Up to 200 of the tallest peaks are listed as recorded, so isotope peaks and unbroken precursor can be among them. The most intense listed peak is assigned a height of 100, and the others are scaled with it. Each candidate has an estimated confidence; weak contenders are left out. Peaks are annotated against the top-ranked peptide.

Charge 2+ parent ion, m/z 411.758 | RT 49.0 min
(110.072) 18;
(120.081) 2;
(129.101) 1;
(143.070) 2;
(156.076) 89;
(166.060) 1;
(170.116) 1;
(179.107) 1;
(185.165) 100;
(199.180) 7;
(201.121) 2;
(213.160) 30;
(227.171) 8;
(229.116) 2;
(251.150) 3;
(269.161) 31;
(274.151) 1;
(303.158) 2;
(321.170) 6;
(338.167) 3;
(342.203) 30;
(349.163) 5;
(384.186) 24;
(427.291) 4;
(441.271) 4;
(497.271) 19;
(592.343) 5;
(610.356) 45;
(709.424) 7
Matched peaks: 156.076 -> y1 +H, 269.161 -> y2 +L, 384.186 -> y3 +D, 497.271 -> y4 +L, 610.356 -> y5 +L, 709.424 -> y6 +V, 213.160 -> b2 +LV, 251.150 -> y2-H2O, 592.343 -> y5-H2O, 185.165 -> a2, 342.203 -> int(LLD), 441.271 -> int(VLLD), 110.072 -> imm(H)
ID: LVLLDLH
Confidence in the match: 99%
PTMs: none | Chemical formula: C39H67N9O10 | Calculated monoisotopic mass: 821.5011 Da | Bond coverage: 6 of 6 | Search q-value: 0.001 | Stretches of unproven order: none

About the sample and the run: Peptides were generated by digestion with trypsin.